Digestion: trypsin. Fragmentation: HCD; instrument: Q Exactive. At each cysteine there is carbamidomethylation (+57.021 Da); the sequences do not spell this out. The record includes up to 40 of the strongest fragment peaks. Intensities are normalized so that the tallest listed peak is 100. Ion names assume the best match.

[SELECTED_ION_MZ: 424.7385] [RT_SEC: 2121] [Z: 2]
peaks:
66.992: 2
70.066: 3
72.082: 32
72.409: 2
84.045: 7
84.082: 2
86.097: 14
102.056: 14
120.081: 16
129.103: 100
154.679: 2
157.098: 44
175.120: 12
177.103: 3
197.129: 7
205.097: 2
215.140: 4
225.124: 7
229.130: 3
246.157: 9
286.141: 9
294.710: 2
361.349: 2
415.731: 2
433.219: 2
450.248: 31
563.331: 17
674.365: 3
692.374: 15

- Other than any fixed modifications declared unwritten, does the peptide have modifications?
  No modifications to list.

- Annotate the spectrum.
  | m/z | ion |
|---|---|
| 175.120 | y1 |
| 246.157 | y2 |
| 450.248 | y4 |
| 563.331 | y5 |
| 692.374 | y6 |
| 157.098 | b2 |
| 286.141 | b3 |
| 229.130 | y2-NH3 |
| 433.219 | y4-NH3 |
| 674.365 | y6-H2O |
| 129.103 | a2 |
| 415.731 | parent-H2O 2+ |
| 177.103 | internal GF-CO |
| 205.097 | internal GF |
| 72.082 | immonium V |
| 84.045 | immonium E-H2O |
| 86.097 | immonium L/I |
| 102.056 | immonium E |
| 120.081 | immonium F |

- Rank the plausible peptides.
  {"GVELGFAR": 0.99}